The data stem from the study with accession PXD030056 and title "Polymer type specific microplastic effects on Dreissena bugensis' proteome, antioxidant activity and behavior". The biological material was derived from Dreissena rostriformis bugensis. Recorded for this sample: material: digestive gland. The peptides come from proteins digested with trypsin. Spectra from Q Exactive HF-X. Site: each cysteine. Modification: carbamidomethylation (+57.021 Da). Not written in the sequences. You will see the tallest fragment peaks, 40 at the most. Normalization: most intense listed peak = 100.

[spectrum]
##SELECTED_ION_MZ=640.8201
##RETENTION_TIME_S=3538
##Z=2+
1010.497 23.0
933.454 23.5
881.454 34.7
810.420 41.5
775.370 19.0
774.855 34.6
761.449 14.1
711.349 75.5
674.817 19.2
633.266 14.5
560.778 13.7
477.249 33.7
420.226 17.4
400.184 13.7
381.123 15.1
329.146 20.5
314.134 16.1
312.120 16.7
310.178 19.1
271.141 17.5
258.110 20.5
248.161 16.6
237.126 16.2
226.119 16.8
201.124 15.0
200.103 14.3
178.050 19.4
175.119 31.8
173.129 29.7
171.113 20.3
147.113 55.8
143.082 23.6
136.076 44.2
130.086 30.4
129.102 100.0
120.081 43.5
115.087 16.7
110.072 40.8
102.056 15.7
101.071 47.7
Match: AAQEAVAYGCIK, 99%
Modified residues: only the fixed ones
Chemical formula: C55H89N15O18S
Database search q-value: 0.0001
Measured neutral mass: 1279.626 Da
Residues the ladder does not order: A7-Y8, C10-I11
Annotation: y1 (147.113), y3 (420.226), y4 (477.249), y6 (711.349), y7 (810.420), y8 (881.454), y9 (1010.497), b2 (143.082), b3 (271.141), b4 (400.184), y1-H2O (129.102), y1-NH3 (130.086), y10-H2O²⁺ (560.778), a2 (115.087), int. AV (171.113), int. AQ (200.103), int. QE (258.110), int. AQE (329.146), int. YGC (381.123), imm. Q (101.071), imm. E (102.056), imm. Y (136.076)